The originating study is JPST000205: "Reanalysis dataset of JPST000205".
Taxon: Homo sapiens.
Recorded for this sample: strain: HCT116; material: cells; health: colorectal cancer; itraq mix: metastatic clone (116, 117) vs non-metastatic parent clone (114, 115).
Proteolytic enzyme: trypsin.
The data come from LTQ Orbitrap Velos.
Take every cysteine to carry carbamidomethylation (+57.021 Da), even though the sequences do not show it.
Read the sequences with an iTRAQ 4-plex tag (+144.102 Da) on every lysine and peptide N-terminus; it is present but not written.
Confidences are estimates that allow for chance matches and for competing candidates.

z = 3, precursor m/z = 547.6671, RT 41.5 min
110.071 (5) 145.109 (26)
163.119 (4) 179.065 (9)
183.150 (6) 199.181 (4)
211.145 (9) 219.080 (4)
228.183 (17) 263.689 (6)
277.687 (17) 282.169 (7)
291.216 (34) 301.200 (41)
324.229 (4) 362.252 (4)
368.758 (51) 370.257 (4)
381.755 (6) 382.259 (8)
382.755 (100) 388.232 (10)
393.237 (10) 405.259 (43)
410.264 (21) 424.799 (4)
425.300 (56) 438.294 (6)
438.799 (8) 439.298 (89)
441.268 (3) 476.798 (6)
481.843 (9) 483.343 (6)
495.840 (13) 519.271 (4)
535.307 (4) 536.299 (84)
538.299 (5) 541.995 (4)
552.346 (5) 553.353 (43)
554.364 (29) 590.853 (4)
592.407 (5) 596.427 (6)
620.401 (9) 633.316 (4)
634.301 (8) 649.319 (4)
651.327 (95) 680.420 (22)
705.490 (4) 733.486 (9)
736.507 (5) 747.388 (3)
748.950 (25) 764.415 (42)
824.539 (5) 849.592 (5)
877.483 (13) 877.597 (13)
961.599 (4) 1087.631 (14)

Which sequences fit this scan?
- HKPLLIDMNK: almost certain

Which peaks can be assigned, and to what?
382.755 b4 2+, 651.327 y4, 439.298 b5 2+, 536.299 y3, 405.259 y2, 553.353 b7 2+, 764.415 y5, 291.216 y1, 554.364 b2, 145.109 cleaved tag, 680.420 y9 2+, 277.687 b2 2+, 1087.631 y8, 495.840 b6 2+, 388.232 y2-NH3, 211.145 internal PL, 634.301 y4-NH3, 282.169 b1, 183.150 internal PL-CO, 483.343 internal KPL, 596.427 internal KPLL, 110.071 immonium H, 324.229 internal PLL, 541.995 precursor-NH3 3+, 633.316 y4-H2O, 519.271 y3-NH3, 370.257 internal KP, 747.388 y5-NH3

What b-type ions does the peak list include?
b1, b2, b4, b5, b6 and b7.

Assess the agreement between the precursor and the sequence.
Calculation gives m/z 547.6676, hence an error of -0.9 ppm.

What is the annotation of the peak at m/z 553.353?
m/z 553.353 is assigned as b7 2+, that is, the first 7 residues (HKPLLID), charge 2+.

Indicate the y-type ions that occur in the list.
y1, y2, y3, y4, y5, y8 and y9.